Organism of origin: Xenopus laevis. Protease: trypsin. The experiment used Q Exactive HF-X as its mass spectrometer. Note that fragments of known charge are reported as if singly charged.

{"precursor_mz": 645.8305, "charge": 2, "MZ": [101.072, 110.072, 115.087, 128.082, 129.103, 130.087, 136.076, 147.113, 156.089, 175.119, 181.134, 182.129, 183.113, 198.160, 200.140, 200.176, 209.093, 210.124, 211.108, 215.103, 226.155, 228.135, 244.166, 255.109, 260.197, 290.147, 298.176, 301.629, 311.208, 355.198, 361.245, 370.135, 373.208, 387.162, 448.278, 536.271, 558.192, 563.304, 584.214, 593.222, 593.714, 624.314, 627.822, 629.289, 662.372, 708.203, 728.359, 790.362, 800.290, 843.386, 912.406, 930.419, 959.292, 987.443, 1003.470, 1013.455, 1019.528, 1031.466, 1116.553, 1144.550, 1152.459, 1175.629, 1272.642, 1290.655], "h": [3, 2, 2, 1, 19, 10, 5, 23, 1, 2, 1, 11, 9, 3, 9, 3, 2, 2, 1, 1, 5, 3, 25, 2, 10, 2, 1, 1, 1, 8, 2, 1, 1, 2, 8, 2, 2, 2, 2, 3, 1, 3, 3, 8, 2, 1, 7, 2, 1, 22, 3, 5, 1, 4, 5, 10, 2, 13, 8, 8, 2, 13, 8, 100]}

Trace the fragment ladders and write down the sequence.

Converting the precursor at m/z 645.8305 (2+) to neutral mass gives 1289.646 Da.

y series, C-terminal residue first, counted from water plus a proton (19.018):
y1 147.113: +128.095 = K
y2 260.197: +113.084 = L/I
y3 361.245: +101.048 = T
y4 448.278: +87.033 = S
y5 563.304: +115.026 = D
y6 662.372: +99.068 = V
y? 1019.528: +357.156 = unidentified residues
y? 1175.629: +156.101 = R
From: last y ion; to: whole peptide (MH+); difference: 115.02 = D

From a start of one proton (1.007), the b ions read from the N-terminal end:
b? 387.162: +386.155 = unidentified residues
b? 629.289: +242.127 = maybe E + L/I, or K + N; order not shown
b? 728.359: +99.070 = V
b? 843.386: +115.027 = D
b? 930.419: +87.033 = S
b? 1031.466: +101.047 = T
b? 1144.550: +113.084 = L/I
From the last b ion up to MH+ less water: 128.09 = K

From b 387.162, y 1019.528 and the neutral mass: 115.03 = D

That gives DRD[242.127 Da]VDSTLK; these steps do not settle the rest. I and L are not distinguished.

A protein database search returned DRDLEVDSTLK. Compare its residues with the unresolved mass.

242.127 Da is LE, whose residues add up to 242.127.
Calculated mass 1289.646 Da; observed 1289.646 Da.

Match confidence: 0.99
Identified fragments: y1-H2O (129.10), y1-NH3 (130.09), y1 (147.11), b2-NH3 (255.11), y2 (260.20), y3 (361.25), b3-NH3 (370.14), b3 (387.16), y4 (448.28), y5 (563.30), b5 (629.29), y6 (662.37), b6 (728.36), b7 (843.39), b8-H2O (912.41), b8 (930.42), a9 (1003.47), b9-H2O (1013.46), y9 (1019.53), b9 (1031.47), a10 (1116.55), b10 (1144.55), y10 (1175.63), prec (1290.66)